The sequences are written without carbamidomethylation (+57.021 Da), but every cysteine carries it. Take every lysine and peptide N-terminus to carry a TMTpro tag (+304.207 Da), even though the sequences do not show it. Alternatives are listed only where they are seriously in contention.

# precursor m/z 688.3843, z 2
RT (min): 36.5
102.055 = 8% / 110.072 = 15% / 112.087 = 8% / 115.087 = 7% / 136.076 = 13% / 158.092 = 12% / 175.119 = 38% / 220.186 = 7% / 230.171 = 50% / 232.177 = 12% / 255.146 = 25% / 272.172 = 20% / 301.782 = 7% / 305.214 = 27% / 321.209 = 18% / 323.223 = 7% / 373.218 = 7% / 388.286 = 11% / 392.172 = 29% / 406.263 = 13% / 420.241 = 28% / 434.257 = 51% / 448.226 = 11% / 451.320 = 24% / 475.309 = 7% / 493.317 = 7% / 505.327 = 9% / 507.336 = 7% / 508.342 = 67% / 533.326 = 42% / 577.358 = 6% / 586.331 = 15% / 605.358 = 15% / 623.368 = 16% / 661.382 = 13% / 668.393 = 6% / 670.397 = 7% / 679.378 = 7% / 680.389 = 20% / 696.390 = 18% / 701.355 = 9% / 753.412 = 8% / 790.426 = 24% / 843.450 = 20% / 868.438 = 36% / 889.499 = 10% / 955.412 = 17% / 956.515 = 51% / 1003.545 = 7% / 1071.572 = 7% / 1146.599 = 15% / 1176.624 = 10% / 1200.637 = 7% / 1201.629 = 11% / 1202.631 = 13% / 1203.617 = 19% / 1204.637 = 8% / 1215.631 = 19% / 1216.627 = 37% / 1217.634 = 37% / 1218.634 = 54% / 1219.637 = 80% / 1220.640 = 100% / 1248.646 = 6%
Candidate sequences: {"DLQEVNTPR": 0.90}
Mass error: +8.2 ppm
Intensity explained: 28%
Bonds covered: 8 of 8
Residues the ladder does not order: none
Peak annotations:
102.055,immonium E
112.087,immonium R-NH3
158.092,y_1-NH3
175.119,y_1
255.146,y_2-NH3
272.172,y_2
305.214,whole tag
373.218,y_3
420.241,b_1
505.327,a_2
533.326,b_2
586.331,y_5
661.382,b_3
679.378,precursor-H2O++
790.426,b_4
889.499,b_5
956.515,y_8
1003.545,b_6
1201.629,b_8
1202.631,b_8 isotope

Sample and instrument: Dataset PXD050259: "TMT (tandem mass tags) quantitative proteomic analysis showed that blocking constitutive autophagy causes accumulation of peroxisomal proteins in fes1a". This one is from Arabidopsis thaliana. The proteins underwent trypsin digestion. MS/MS on Q Exactive HF, fragmentation by HCD.